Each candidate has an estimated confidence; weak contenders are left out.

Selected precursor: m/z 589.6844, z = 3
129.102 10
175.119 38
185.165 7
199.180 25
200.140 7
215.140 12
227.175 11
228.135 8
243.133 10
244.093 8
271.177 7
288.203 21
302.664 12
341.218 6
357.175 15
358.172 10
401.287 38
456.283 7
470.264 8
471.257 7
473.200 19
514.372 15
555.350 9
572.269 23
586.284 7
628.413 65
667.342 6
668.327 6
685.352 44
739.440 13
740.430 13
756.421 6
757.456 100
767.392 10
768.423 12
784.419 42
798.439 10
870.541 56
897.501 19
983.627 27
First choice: DNKDVLVLIENIIIR [0.99]
Modified residues: none
Chemical formula: C79H139N21O24
Monoisotopic mass: 1766.0302 Da
Explained intensity: 90%
Bond coverage: 12 of 14
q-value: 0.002
Termini: one end was not made by the enzyme
Residues the ladder does not order: D1-K3
Marked peaks: y1+ = 175.119, y2+ = 288.203, y3+ = 401.287, y4+ = 514.372, y5+ = 628.413, y6+ = 757.456, y7+ = 870.541, y8+ = 983.627, b3+ = 358.172, b4+ = 473.200, b5+ = 572.269, b6+ = 685.352, b7+ = 784.419, b8+ = 897.501, b13++ = 740.430, y2-NH3+ = 271.177, y6-H2O+ = 739.440, b6-H2O+ = 667.342, b6-NH3+ = 668.327, b7-NH3+ = 767.392, a7+ = 756.421, int LI-CO = 199.180, int NI-CO = 200.140, int IE-CO = 215.140, int LI = 227.175, int NI = 228.135, int IE = 243.133, int EN = 244.093, int NII = 341.218, int IEN = 357.175, int KDVL = 456.283, int LIEN = 470.264

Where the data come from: Derived from Echinococcus multilocularis. Conditions of this sample: material: metacestode vesicle tissue; method: nanoLC C18, Q Exactive, data-dependent label-free. Protein cleavage by trypsin. The data were collected using HCD fragmentation.